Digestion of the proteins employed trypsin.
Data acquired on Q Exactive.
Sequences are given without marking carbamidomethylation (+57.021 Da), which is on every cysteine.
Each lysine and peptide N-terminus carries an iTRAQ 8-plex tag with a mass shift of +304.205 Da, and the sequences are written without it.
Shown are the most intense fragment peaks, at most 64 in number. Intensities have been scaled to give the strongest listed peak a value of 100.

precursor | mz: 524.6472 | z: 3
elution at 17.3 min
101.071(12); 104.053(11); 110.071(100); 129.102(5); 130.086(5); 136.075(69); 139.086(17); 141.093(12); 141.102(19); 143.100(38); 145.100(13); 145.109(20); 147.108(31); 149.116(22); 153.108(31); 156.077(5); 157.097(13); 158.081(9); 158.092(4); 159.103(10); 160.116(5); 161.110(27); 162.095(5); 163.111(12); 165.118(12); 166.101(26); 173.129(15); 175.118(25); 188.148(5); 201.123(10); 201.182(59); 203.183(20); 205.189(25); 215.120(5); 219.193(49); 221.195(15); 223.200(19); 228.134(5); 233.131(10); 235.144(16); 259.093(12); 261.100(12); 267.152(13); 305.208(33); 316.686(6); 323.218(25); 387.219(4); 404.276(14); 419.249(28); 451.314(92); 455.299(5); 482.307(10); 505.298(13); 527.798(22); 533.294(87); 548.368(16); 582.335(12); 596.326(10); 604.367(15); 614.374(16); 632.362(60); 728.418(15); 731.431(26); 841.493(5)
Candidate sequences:
1) NNVVINYK (prob. 99%)
Mods: only the fixed ones; Chemical formula: C57[13C]14H118N18[15N]2O19; Precursor error: -6.0 ppm; Explained intensity: 34%; Measured neutral mass: 1570.920 Da; Order taken from the database: none
Peak assignments: y1 +K (451.314), y2 +Y (614.374), y3 +N (728.418), y4 +I (841.493), b1 +N (419.249), b2 +N (533.294), b3 +V (632.362), b4 +V (731.431), a2 (505.298), a3 (604.367), Y immonium (136.075), cleaved tag (305.208)